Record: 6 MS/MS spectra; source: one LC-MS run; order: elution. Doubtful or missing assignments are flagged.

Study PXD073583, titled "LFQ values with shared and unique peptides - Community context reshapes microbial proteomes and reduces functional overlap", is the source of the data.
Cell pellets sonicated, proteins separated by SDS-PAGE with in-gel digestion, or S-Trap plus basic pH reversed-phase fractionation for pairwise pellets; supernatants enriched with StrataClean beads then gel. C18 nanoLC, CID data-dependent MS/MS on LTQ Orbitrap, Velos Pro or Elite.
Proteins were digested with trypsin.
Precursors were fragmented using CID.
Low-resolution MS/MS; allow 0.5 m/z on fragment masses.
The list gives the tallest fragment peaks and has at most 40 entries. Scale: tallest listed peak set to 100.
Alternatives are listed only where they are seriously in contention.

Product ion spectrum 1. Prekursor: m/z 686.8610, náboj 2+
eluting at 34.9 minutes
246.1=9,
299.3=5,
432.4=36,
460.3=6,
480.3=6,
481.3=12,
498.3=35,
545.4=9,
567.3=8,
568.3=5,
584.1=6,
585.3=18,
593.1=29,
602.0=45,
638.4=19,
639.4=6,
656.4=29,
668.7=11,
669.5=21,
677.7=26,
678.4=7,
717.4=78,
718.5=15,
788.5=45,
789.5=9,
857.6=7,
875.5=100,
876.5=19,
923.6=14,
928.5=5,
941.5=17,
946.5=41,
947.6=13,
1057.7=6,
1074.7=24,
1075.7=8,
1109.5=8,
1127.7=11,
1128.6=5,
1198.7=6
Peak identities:
246.1	y2 +AR
432.4	y4 +SV
545.4	y5 +I
717.4	y7 +N[Deamidated]G
788.5	y8 +A
875.5	y9 +S
946.5	y10 +A
1074.7	y11 +Q
602.0	y12++ +Q
299.3	b3 +GLQ
498.3	b5 +QA
585.3	b6 +S
656.4	b7 +A
941.5	b10 +N[Deamidated]GI
1127.7	b12 +SV
1198.7	b13 +A
857.6	y9-H2O
928.5	y10-H2O
1057.7	y11-NH3
593.1	y12-H2O++
480.3	b5-H2O
481.3	b5-NH3
567.3	b6-H2O
638.4	b7-H2O
923.6	b10-H2O
1109.5	b12-H2O
677.7	precursor-H2O++
718.5	y7 iso1
789.5	y8 iso1
876.5	y9 iso1
947.6	y10 iso1
1075.7	y11 iso1
1128.6	b12 iso1
Candidates, best first:
- GLQQASAN[Deamidated]GISVAR, 98%
Molecular formula: C56H97N19O21; Mass error: -2.3 ppm; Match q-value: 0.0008

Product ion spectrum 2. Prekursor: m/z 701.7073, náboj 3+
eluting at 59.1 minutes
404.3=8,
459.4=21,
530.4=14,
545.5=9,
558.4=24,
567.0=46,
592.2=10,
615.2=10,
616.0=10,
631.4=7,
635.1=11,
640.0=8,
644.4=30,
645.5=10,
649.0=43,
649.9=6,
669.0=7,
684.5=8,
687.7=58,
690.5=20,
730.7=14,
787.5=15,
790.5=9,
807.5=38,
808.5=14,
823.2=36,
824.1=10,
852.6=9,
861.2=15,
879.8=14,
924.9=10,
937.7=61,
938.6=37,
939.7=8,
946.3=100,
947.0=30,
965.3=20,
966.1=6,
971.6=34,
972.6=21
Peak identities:
459.4	y3 +IK[Carbamyl]R
530.4	y4 +A
644.4	y5 +N
807.5	y6 +Y
404.3	y6++
567.0	y9++ +PDI
631.4	y10++ +E
861.2	y14++
946.3	y16++ +GL
669.0	y17+++ +I
971.6	b9
592.2	b11++ +PD
649.0	b12++ +I
787.5	b14++ +YN
823.2	b15++ +A
879.8	b16++ +I
965.3	b17++ +K[Carbamyl]
790.5	y6-NH3
640.0	b12-H2O++
730.7	b13++ or y12-H2O++
645.5	y5 iso1
808.5	y6 iso1
972.6	b9 iso1
Candidates, best first:
- VIGLDKESEPDIYNAIK[Carbamyl]R, 90%
Molecular formula: C92H151N25O31; Mass error: -0.3 ppm; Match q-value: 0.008

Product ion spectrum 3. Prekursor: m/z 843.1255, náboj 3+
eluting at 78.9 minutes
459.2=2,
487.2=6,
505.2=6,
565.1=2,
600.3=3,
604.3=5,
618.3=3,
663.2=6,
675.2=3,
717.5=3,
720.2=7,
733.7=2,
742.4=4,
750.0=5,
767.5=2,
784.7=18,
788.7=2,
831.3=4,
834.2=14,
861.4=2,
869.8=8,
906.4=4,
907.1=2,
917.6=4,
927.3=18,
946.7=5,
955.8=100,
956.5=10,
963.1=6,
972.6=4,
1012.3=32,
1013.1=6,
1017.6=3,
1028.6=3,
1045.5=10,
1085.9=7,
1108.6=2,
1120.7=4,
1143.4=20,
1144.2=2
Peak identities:
972.6	y10
784.7	y15++
834.2	y16++ +V
869.8	y17++ +A
927.3	y18++ +N[Deamidated]
955.8	y19++ +G
1012.3	y20++ +L
1085.9	y21++ +F
1143.4	y22++ +D
505.2	b4
618.3	b5 +L
861.4	b8 +GN[Deamidated]A
600.3	b5-H2O
Candidates, best first:
- EIDFLGN[Deamidated]AVENPVRPFVAILGGAK, 70%
- EIDFLGNAVEN[Deamidated]PVRPFVAILGGAK, 20%
Same sequence; the site is what is uncertain.

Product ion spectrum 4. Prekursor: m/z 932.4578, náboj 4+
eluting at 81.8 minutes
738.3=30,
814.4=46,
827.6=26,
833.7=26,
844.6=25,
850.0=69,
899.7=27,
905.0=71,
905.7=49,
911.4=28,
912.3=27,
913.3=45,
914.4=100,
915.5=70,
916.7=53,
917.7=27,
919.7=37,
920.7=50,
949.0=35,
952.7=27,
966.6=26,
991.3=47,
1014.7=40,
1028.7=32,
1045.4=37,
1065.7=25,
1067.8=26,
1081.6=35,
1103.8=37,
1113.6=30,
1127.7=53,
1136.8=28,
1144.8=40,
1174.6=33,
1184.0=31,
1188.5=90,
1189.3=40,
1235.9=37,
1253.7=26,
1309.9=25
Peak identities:
738.3	y6
952.7	y8 +TI
1081.6	y9 +E
827.6	y14++
949.0	y17++ +GSV
1014.7	y18++ +M
Candidates, best first:
- LFNYYGAADAETVIVAMGSVNDTIEETIDYLEAK with an M+1 precursor, 60%

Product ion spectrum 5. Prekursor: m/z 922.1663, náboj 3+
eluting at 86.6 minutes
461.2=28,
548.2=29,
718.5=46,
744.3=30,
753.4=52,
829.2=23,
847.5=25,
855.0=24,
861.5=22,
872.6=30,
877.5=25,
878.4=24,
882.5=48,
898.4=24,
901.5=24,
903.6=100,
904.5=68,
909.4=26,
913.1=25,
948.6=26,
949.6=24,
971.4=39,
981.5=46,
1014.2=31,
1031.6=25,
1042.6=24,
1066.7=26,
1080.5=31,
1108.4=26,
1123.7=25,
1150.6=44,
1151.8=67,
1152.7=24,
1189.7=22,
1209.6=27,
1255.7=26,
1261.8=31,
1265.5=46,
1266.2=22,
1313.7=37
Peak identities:
461.2	y4
548.2	y5 +S
718.5	y7 +GI
847.5	y8 +E
948.6	y9 +T
1150.6	y11 +MA
1313.7	y12 +Y
1066.7	y19++
744.3	b7
971.4	b9 +QV
1042.6	b10 +A
1189.7	b11 +F
1108.4	b20++
1151.8	b21++ +S
1265.5	b23++ +NL
1014.2	b18-H2O++
872.6	b8 or b15++
Candidates, best first:
- GLAYLLIQVAFIFYMATEGISNLSK with an M+2 precursor, 99%
Molecular formula: C131H204N28O35S; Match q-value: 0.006; Protein: Maltose/maltodextrin transport system permease protein (SAMN02745229_03143, A0A1M6BE42)

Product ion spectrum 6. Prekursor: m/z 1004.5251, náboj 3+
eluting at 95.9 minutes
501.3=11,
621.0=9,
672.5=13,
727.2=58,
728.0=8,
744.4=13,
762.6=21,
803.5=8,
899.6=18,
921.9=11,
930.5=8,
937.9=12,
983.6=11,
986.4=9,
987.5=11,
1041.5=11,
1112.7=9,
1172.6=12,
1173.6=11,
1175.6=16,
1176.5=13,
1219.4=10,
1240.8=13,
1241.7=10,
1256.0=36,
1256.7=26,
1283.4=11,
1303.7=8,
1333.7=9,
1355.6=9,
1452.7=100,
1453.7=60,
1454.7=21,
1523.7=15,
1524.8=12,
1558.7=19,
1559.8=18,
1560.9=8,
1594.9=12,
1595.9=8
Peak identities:
1041.5	y9
1112.7	y10 +A
1240.8	y12 +GA
621.0	y12++
1355.6	y13 +D
1452.7	y14 +P
727.2	y14++
1523.7	y15 +A
762.6	y15++
1594.9	y16 +A
1256.0	y24++
501.3	b5
1172.6	b11
1303.7	b12 +M
744.4	b14++ +IA
1558.7	b15 +A
1283.4	b25++
1173.6	b11 iso1
1241.7	y12 iso1
1453.7	y14 iso1
1524.8	y15 iso1
1559.8	b15 iso1
1595.9	y16 iso1
Candidates, best first:
- SLDGKPSNLLFMIAAPDGAADTHLEVLSK with an M+1 precursor, 90%
Molecular formula: C133H216N34O43S; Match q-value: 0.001; Protein: PTS system, fructose-specific IIC component (SAMN02745229_00588, A0A1M5TQ28)